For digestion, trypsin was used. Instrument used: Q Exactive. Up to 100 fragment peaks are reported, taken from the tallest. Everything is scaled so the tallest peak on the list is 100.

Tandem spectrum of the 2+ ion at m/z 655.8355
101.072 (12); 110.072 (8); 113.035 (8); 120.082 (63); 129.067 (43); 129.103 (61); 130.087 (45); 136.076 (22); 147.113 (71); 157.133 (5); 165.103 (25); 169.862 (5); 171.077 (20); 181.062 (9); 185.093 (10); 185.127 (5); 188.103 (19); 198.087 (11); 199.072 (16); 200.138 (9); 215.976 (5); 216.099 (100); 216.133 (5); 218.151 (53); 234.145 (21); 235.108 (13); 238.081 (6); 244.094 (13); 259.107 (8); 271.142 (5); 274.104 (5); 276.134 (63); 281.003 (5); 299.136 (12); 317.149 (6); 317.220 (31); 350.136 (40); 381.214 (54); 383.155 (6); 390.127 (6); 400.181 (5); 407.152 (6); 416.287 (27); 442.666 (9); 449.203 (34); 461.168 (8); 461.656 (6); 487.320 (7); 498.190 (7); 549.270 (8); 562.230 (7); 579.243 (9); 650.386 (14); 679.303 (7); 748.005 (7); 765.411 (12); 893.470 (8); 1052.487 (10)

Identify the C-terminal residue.
K, lysine.

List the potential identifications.
* TNTTQDYAVVAK | 99%

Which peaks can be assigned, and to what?
101.07 [imm Q] | 129.10 [y1-H2O+] | 130.09 [y1-NH3+] | 136.08 [imm Y] | 147.11 [y1+] | 188.10 [a2+] | 198.09 [b2-H2O+] | 199.07 [b2-NH3+] | 200.14 [y2-H2O+] | 216.10 [b2+] | 218.15 [y2+] | 235.11 [YA internal] | 244.09 [QD internal] | 299.14 [b3-H2O+] | 317.15 [b3+] | 317.22 [y3+] | 350.14 [DYA internal] | 400.18 [b4-H2O+] | 416.29 [y4+] | 449.20 [DYAV internal] | 487.32 [y5+] | 650.39 [y6+] | 765.41 [y7+] | 893.47 [y8+]

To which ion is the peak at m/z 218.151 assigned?
m/z: 218.151 | Ion: y2+ | Description: the last 2 residues (AK), charge 1+

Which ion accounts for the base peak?
Peak m/z 216.099 -> b2+: the first 2 residues (TN), charge 1+.

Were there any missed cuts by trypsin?
Missed cleavages: none.